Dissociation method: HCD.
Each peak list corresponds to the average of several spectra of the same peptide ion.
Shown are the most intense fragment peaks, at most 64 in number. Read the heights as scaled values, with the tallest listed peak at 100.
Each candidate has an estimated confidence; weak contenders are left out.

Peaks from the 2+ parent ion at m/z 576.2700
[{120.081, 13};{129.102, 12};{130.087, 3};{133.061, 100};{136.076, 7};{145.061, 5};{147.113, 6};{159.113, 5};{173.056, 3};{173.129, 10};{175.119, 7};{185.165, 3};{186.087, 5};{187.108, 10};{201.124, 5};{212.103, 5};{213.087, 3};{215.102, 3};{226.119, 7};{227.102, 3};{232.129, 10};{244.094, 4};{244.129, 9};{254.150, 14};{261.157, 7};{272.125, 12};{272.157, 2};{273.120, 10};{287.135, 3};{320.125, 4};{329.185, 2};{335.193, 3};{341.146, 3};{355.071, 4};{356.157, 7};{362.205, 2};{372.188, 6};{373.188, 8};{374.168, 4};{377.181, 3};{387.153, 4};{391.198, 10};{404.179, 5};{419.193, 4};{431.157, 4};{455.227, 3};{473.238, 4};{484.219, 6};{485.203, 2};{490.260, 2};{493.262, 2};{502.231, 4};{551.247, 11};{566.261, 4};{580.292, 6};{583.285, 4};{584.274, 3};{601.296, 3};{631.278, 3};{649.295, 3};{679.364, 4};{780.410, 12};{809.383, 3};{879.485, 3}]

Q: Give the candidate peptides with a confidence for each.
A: VSGQTQFN(deam)GVN
Match confidence: 99%
Alternatives: n/a

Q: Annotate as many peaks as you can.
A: Imm-F at 120.08; y1+ at 133.06; internal SG at 145.06; a2+ at 159.11; internal N(deam)G at 173.06; internal GQ at 186.09; b2+ at 187.11; y2-NH3+ at 215.10; b3-H2O+ at 226.12; y2+ at 232.13; b3+ at 244.13; y3-NH3+ at 272.13; internal SGQ at 273.12; internal GQT at 287.14; internal FN(deam)G at 320.13; b4+ at 372.19; internal SGQT at 374.17; internal TQF at 377.18; y4-NH3+ at 387.15; y4+ at 404.18; internal FN(deam)GV at 419.19; b5-H2O+ at 455.23; b5+ at 473.24; y5+ at 551.25; b6-H2O+ at 583.29; b6-NH3+ at 584.27; b6+ at 601.30